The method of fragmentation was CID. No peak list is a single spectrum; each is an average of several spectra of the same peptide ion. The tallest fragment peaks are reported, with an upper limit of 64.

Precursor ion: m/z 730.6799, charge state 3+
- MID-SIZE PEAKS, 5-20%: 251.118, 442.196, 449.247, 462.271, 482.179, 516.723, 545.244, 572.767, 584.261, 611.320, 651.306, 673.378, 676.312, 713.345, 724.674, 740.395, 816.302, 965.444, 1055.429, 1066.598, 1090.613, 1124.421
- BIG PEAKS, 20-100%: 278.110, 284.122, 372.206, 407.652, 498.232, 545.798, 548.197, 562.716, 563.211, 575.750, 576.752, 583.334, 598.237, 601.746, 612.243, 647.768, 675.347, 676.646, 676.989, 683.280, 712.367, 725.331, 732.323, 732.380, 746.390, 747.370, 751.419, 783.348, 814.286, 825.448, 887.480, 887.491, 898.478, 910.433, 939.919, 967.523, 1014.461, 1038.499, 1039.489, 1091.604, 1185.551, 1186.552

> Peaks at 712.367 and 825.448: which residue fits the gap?
The peaks are 113.081 apart, matching leucine or isoleucine (L/I) with residue mass 113.084.

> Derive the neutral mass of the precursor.
2189.018 Da; that is (m/z − 1.00728) times 3.

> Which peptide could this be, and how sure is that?
YPDGDEHYFVAAITLGEHR [99%]

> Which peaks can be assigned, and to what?
- b7^2, 407.652
- y4, 498.232
- b5, 548.197
- b9^2, 562.716
- b9^2+i, 563.211
- y5, 611.320
- b10^2, 612.243
- b11^2, 647.768
- y18^3, 676.312
- y18^3+i, 676.646
- y18^3+2i, 676.989
- b12^2, 683.280
- y6, 712.367
- parent-H2O^3, 724.674
- b7, 814.286
- y7, 825.448
- b17^2, 939.919
- y17^2, 965.444
- y9, 967.523
- y10, 1066.598
- b9, 1124.421